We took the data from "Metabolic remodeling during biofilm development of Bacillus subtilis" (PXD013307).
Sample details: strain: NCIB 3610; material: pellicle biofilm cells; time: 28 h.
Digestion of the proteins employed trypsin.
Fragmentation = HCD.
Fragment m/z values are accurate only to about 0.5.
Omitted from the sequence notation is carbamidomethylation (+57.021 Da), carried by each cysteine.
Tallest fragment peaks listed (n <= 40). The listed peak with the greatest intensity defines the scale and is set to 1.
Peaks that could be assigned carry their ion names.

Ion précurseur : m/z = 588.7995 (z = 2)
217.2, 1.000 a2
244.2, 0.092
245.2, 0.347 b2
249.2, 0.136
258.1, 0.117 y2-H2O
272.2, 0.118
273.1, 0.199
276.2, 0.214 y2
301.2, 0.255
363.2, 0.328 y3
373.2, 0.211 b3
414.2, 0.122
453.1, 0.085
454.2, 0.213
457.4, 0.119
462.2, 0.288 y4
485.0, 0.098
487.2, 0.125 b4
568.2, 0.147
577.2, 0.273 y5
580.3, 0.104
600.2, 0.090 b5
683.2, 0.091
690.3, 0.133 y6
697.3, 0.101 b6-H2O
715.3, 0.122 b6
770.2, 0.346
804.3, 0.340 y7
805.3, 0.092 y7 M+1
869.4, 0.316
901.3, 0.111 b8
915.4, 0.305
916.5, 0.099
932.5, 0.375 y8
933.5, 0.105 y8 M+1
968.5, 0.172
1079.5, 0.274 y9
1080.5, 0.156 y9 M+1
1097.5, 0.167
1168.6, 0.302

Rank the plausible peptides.
PFQNIDVSEK
Probability correct: 99%
Competing matches: nothing close

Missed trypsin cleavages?
Count: 0.

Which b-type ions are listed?
b2, b3, b4, b5, b6 and b8.